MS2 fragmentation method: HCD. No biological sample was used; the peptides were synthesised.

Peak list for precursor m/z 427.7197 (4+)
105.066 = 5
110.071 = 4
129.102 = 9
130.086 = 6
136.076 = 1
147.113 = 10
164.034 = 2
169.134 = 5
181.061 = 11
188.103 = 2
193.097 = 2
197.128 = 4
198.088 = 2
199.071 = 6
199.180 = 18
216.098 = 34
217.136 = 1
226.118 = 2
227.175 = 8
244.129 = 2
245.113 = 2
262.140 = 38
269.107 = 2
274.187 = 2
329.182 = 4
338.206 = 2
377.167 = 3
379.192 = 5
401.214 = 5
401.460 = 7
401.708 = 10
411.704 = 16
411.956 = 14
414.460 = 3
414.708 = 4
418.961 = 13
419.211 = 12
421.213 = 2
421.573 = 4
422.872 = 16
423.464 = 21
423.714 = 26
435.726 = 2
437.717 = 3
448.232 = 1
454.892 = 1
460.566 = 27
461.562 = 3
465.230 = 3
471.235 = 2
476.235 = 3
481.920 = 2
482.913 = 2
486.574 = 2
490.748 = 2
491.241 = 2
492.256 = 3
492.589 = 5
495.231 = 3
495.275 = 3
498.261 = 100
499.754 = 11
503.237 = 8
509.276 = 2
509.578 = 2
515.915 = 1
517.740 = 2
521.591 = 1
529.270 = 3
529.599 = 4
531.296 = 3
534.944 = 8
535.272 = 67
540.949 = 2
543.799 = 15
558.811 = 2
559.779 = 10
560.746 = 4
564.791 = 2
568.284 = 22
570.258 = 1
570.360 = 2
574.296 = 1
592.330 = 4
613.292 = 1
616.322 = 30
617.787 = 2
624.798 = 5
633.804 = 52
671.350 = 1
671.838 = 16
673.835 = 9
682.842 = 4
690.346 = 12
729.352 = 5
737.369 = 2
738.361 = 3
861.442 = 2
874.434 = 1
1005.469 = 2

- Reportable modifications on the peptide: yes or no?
  No modification to report.

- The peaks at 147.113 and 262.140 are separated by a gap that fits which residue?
  gap=115.027; residue=aspartate (D); residue mass=115.027

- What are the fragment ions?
  147.113 → y1+ +K
262.140 → y2+ +D
377.167 → y3+ +D
476.235 → y4+ +V
613.292 → y5+ +H
435.726 → y7++ +RT
499.754 → y8++ +Q
568.284 → y9++ +H
379.192 → y9+++
633.804 → y10++ +M
422.872 → y10+++
690.346 → y11++ +I
460.566 → y11+++
498.261 → y12+++ +L
540.949 → y13+++ +Q
216.098 → b2+ +SQ
329.182 → b3+ +L
482.913 → b12+++
129.102 → y1-H2O+
130.086 → y1-NH3+
244.129 → y2-H2O+
245.113 → y2-NH3+
490.748 → y8-H2O++
491.241 → y8-NH3++
624.798 → y10-H2O++
198.088 → b2-H2O+
199.071 → b2-NH3+
188.103 → a2+
423.464 → parent-NH3++++
199.180 → internal-LI-CO
227.175 → internal-LI
269.107 → internal-MH
495.275 → internal-LIMH
110.071 → immonium H
423.714 → parent-NH3++++ isotope

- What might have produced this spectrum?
  SQLIMHQRTHVDDK (confident)

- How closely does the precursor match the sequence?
  The m/z calculates to 427.7203, so the error is -1.5 ppm.

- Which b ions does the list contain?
  b2, b3 and b12.

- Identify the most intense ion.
  The peak at m/z 498.261 is assigned to y12+++, which represents the last 12 residues (LIMHQRTHVDDK), charge 3+.

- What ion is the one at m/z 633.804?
  m/z: 633.804 | Ion: y10++ | Description: the last 10 residues (MHQRTHVDDK), charge 2+